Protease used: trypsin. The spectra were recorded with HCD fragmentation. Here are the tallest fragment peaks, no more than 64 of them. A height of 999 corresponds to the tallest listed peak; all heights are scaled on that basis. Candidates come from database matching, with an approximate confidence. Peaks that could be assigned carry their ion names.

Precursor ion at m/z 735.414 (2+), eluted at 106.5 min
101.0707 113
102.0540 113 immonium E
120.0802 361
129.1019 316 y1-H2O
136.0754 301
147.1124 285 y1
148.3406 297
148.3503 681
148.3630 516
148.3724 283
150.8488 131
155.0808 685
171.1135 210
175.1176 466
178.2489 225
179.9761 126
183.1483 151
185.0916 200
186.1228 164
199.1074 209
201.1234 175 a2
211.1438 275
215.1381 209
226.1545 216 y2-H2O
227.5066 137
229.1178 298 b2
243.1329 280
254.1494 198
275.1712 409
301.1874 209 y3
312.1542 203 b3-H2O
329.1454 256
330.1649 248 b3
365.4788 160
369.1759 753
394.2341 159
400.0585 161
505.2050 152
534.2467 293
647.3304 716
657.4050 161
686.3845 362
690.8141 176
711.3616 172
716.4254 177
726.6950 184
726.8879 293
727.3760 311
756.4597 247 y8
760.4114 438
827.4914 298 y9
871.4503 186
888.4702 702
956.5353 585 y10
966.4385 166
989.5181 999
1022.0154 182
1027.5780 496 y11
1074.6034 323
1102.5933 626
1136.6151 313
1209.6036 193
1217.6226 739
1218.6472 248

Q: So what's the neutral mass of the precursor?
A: First m/z − 1.00728, then × 2: 1468.813 Da.

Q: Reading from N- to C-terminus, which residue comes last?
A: Lysine, symbol K.

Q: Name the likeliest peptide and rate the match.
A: VETLAEAVAATLGPK (prob. 0.99)

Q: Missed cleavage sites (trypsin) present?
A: No missed sites.

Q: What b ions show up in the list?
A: b2 and b3.

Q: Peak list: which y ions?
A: y1, y3, y8, y9, y10 and y11.